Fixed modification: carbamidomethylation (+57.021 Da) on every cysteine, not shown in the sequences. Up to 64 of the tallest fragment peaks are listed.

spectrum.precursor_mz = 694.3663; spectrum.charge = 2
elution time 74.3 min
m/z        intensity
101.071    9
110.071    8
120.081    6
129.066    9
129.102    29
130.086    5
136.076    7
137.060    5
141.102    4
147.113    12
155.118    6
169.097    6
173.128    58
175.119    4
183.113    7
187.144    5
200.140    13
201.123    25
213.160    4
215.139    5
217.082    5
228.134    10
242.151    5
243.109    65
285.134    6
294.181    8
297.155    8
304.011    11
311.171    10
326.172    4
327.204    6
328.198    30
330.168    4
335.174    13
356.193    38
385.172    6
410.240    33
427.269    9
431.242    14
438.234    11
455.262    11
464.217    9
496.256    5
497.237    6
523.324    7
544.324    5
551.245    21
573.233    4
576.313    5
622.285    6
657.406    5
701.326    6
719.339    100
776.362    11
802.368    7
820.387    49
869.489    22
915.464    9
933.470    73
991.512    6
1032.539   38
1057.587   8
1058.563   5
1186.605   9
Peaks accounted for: y(7) at 719.339 | y(9) at 933.470 | b(3) at 243.109 | y(8) at 820.387 | y(10) at 1032.539 | b(4) at 356.193 | a(4) at 328.198 | y(1)-H2O at 129.102 | y(5) at 551.245 | y(3) at 335.174 | NL-CO internal at 200.140 | y(1) at 147.113 | b(5)-NH3 at 438.234 | b(5) at 455.262 | NL internal at 228.134 | b(2) at 129.066 | a(5) at 427.269 | y(4) at 464.217 | a(2) at 101.071 | y(9)-H2O at 915.464 | y(8)-H2O at 802.368 | PASE internal at 385.172 | NLV internal at 327.204 | PA internal at 169.097 | y(7)-H2O at 701.326 | y(6) at 622.285 | LT internal at 215.139 | y(1)-NH3 at 130.086 | LT-CO internal at 187.144 | SE internal at 217.082 | PA-CO internal at 141.102 | PASEGM internal at 573.233 | LV internal at 213.160
Peptide call: GANLVLTPASEGMK
Match confidence: 0.99
Elemental formula: C59H102N16O20S | Calculated mass: 1386.7177 Da | Error: +0.2 ppm | Neutral mass: 1386.718 Da | Specificity: one end was not made by the enzyme | Order taken from the database: G1-A2, G12-M13

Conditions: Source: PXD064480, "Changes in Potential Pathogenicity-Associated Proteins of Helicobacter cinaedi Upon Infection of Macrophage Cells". The biological material was derived from Helicobacter cinaedi CCUG 18818 = ATCC BAA-847. Bacterial cells lysed in SDS/urea, reduced with DTT, alkylated with iodoacetamide, trypsin digested, StageTip desalted; nanoLC on 50 cm C18 column, Q Exactive HF-X DDA top-15 HCD; Mascot and X! Tandem search. The sample: strain: ATCC BAA-847. Digested with trypsin.